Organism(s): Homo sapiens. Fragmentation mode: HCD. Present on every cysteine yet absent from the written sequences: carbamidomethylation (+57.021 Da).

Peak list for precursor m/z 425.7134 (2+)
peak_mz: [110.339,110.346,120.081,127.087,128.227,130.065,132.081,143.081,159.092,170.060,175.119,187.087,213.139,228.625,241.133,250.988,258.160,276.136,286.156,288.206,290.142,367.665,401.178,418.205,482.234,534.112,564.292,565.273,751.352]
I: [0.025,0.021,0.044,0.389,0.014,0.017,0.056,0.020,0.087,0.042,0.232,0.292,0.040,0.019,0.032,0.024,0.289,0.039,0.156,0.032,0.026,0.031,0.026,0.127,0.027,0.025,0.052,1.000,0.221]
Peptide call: VWFQN(+0.98)R, probability 95%
Share of listed intensity explained: 66%
Precursor neutral mass: 849.412 Da
Marked peaks: 175.119: y1; 418.205: y3; 565.273: y4; 751.352: y5; 286.156: b2; 401.178: y3-NH3; 367.665: y5-NH3²⁺; 258.160: a2; 276.136: internal-FQ; 120.081: imm(F); 159.092: imm(W)